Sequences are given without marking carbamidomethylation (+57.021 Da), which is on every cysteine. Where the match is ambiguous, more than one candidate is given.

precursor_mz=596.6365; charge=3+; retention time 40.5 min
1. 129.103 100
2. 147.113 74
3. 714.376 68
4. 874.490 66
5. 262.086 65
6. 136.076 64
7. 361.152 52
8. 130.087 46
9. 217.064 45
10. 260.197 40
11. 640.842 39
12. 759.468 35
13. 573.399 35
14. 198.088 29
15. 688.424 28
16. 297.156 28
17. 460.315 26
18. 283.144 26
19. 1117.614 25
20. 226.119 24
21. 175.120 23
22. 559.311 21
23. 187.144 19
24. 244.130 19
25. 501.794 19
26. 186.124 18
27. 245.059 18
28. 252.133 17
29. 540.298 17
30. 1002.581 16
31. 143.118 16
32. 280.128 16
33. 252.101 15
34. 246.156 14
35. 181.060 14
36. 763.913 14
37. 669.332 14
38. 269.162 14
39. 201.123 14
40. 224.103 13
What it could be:
* M[+15.9949]NVFYDKDADLSLIK - 99%
PTMs: oxidation on M1; Formula: C80H126N18O26S; Monoisotopic mass: 1786.8811 Da; Share of listed intensity explained: 77%; Measured neutral mass: 1786.888 Da
Identified fragments: 129.103 = y1-H2O | 130.087 = y1-NH3 | 136.076 = Y immonium | 147.113 = y1 | 187.144 = y3^2 | 198.088 = b2-CH4SO | 201.123 = internal LS | 244.130 = internal DK | 245.059 = b2-NH3 | 260.197 = y2 | 262.086 = b2 | 297.156 = b3-CH4SO | 361.152 = b3 | 460.315 = y4 | 501.794 = y9^2 | 559.311 = y10^2 | 573.399 = y5 | 640.842 = y11^2 | 688.424 = y6 | 714.376 = y12^2 | 759.468 = y7 | 763.913 = y13^2 | 874.490 = y8 | 1002.581 = y9 | 1117.614 = y10

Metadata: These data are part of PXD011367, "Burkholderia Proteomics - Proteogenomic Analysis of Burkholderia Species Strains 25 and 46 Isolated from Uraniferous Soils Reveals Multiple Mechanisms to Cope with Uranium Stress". In terms of species, the sample is from Burkholderia sp. H5.7(2011). Recorded for this sample: strain: SRS-46; genome: SAMN08567954; material: cells; treatment: untreated (no uranium); dose: 0 µM uranium; time: 1 day; medium: 4 M medium with 0.04% yeast extract. The proteins were cleaved with trypsin. Instrument | Q Exactive.